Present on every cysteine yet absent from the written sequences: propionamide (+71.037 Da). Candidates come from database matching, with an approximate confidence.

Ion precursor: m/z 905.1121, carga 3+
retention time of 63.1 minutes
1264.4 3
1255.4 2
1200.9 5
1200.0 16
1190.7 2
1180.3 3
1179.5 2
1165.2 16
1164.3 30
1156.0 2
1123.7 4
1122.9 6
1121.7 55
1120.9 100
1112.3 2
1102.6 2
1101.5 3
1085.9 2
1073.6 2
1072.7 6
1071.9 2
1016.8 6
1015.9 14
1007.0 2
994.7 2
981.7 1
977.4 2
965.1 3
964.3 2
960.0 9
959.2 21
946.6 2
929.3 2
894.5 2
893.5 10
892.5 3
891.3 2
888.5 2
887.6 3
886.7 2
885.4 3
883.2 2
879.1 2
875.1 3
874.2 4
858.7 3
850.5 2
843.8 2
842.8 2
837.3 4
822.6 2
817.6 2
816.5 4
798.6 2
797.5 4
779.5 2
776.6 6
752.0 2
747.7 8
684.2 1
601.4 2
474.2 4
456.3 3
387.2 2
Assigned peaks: b5-H2O 456.3 | b5 474.2 | y5 601.4 | y20+++ 747.7 | y21+++ 776.6 | b8 797.5 | b8 13C 798.6 | y14++ 816.5 | y8 858.7 | y15++ 874.2 | b9-H2O 892.5 | y16-H2O++ or b9-NH3 893.5 | y17++ 959.2 | y18++ 1015.9 | y10 1101.5 | y10 13C 1102.6 | y20++ 1120.9 | y21++ 1164.3 | y22++ 1200.0 | y23++ 1264.4
Possible identities: {"ADEASPIIIGDECNIQDSAVFHGLK": "near certain, 99%"}
PTMs: only the fixed ones
Elemental formula: C117H185N31O41S
Intensity explained: 58%
Cleavages seen: 11 of 24
Measured neutral mass: 2712.314 Da

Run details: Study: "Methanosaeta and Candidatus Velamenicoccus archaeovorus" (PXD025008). Conditions of this sample: run type: fraction series; organism: Methanosaeta and Candidatus Velamenicoccus archaeovorus (enrichment culture); material: cells; medium: methanogenic medium with limonene as carbon source; fraction: gel slice 10. Peptides were generated by digestion with trypsin. Instrument: LTQ Orbitrap Velos (fragmentation by CID). Fragment m/z values are accurate only to about 0.5.